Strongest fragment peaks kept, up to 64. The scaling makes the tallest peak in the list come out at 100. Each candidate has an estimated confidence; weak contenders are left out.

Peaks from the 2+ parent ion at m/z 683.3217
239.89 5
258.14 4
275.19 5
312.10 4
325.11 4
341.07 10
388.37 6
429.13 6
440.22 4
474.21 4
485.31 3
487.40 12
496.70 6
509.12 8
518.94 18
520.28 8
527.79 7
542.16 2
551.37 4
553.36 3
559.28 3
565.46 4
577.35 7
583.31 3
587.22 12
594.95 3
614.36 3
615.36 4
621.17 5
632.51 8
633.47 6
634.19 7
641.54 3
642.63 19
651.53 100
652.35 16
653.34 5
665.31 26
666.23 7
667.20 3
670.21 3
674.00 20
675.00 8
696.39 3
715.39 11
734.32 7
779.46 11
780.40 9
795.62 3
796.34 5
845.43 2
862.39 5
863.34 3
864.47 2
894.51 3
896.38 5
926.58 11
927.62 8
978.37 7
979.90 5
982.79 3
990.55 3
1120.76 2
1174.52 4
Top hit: [Gln->pyro-Glu]-QAEQFM[Oxidation]EDLKK - near certain
Modified residues: cyclisation to pyroglutamate on the N-terminus and oxidation on M6; Molecular formula: C59H92N14O21S; Calculated mass: 1364.6282 Da; Precursor mass error: +0.5 ppm; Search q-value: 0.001; Protein: Uncharacterized hydrolase YraK (yraK, O07937); Position in protein: 137-147; Species: Bacillus subtilis; Observed mass: 1364.629 Da
Labelled peaks: y8-H2O++ 518.94, b5 587.22, y7 926.58, y6 779.46, y7 isotope 927.62, y5 632.51, b6 734.32, y8++ 527.79, b8 978.37, y3 388.37, y2 275.19, b4 440.22, y5-NH3 615.36, b3 312.10, y2-NH3 258.14, b7 863.34, y4-H2O 485.31, y5-H2O 614.36, a5 559.28, b7-H2O 845.43

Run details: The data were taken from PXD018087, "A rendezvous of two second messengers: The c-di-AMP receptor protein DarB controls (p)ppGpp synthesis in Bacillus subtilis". Biological source: Bacillus subtilis subsp. subtilis str. 168. Experimental condition: strain: 168; material: affinity pull-down eluate; extract: SDS-PAGE gel band, in-gel trypsin digest. Digest: trypsin. Peptide fragmentation: CID. The fragment scans are low resolution (about ±0.5 m/z).